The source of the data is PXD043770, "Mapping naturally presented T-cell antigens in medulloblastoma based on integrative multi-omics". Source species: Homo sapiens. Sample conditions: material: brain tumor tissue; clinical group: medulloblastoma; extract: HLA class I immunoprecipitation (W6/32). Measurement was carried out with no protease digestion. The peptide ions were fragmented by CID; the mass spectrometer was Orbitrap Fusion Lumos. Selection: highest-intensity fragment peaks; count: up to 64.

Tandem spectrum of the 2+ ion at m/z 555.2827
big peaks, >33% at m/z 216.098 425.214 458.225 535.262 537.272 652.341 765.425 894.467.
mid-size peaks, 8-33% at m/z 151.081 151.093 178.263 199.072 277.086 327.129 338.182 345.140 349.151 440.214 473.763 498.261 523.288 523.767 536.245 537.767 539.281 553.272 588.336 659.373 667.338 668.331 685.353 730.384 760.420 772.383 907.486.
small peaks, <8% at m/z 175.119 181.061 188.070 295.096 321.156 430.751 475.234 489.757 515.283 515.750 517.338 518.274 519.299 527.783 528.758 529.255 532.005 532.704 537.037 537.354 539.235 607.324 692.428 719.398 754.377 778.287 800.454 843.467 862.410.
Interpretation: NTELVQSYR
Posterior probability: 99%
Molecular formula: C47H76N14O17
Monoisotopic mass: 1108.5513 Da
Mass error: -0.4 ppm
Share of listed intensity explained: 65%
Bonds covered: 8 of 8
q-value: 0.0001
Source protein: Protein NDRG4 (NDRG4, Q9ULP0)
Protein positions: 178-186
Neutral mass: 1108.551 Da
Residues whose order the peaks leave open: none
What each peak is:
y5 652.341
y6 765.425
y7 894.467
y3 425.214
b4 458.225
y4-H2O 535.262
b2 216.098
y2 338.182
b5-H2O 539.281
y4 553.272
b3 345.140
b4-H2O 440.214
y4-NH3 536.245
b6 685.353
b3-H2O 327.129
b7 772.383
b2-NH3 199.072
b6-NH3 668.331
y8^2 498.261
b6-H2O 667.338
y1 175.119
b7-H2O 754.377
y2-NH3 321.156